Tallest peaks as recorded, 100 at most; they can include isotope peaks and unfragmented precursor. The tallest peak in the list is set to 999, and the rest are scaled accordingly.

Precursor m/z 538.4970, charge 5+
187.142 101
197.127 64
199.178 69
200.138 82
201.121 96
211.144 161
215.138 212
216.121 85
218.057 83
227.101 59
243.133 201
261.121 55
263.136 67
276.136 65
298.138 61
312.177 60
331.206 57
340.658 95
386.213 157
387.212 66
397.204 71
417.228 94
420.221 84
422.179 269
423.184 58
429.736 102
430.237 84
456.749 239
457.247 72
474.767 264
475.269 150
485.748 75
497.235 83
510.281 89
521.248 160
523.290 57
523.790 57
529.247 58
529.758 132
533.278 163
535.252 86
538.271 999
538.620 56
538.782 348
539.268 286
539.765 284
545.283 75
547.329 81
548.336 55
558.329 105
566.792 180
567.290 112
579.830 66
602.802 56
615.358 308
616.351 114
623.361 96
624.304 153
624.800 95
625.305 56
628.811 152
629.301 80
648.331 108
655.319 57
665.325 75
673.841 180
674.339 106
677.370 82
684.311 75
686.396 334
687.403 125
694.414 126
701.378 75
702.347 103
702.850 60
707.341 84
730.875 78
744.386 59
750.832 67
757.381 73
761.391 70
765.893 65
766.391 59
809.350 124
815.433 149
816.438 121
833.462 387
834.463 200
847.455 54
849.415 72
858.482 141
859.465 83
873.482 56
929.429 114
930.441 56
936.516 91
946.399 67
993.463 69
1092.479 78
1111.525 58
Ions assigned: 420.221: y4 | 847.455: y8 | 566.792: y10++ +Q[Deamidated]R | 624.304: y11++ +D | 673.841: y12++ +V | 765.893: y14++ +AI | 474.767: b9++ | 523.290: b10++ +P | 579.830: b11++ +L | 615.358: b12++ +A | 665.325: y12-NH3++ | 757.381: y14-NH3++ | 475.269: b9++ iso1 | 523.790: b10++ iso1 | 567.290: y10++ iso1 | 624.800: y11++ iso1 | 625.305: y11++ iso2 | 674.339: y12++ iso1 | 766.391: y14++ iso1
Top hit: KLAAGHELQPLAIVDQ[Deamidated]RPSSRASSR, 80%
Observed mass: 2687.449 Da

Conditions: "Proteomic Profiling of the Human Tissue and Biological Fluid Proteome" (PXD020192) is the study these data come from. Biological source: Homo sapiens. The sample was digested using trypsin. The peptide ions were fragmented by HCD; the mass spectrometer was Q Exactive HF.